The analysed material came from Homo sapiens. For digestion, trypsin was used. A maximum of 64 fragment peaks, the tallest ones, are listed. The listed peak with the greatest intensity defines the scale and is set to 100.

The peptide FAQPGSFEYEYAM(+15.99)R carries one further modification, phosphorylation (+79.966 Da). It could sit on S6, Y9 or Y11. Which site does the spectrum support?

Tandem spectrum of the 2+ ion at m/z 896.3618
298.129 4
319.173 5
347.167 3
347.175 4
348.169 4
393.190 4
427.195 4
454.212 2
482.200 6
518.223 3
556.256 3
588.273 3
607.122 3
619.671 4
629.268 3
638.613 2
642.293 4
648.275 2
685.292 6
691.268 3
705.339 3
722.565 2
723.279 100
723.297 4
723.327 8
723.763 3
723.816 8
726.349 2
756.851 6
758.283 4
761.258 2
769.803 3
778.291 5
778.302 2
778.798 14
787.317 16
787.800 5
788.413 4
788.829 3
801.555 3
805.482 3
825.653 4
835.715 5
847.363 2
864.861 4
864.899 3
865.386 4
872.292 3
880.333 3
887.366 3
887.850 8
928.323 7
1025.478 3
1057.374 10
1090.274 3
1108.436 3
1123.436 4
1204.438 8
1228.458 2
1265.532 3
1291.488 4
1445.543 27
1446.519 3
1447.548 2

The ions y4 at 556.256 and y5 at 685.292 fit Y9 and not Y11. The observation of y6 at 928.323, y7 at 1057.374 and y8 at 1204.438 is consistent with Y9 and inconsistent with S6. The site is Y9: FAQPGSFEY(+79.97)EYAM(+15.99)R.

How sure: confident, 99%
Assignments: 319.173 a3, 347.175 b3, 393.190 y3, 427.195 b4-NH3, 518.223 int. PGSFE, 556.256 y4, 588.273 b6, 685.292 y5, 723.279 y11²⁺, 761.258 int. PGSFEY(+79.97), 778.302 y12-H2O²⁺, 778.798 y12-NH3²⁺, 787.317 y12²⁺, 847.363 parent-H3PO4²⁺, 887.366 parent-H2O²⁺, 887.850 parent-NH3²⁺, 928.323 y6, 1057.374 y7, 1204.438 y8, 1291.488 y9, 1445.543 y11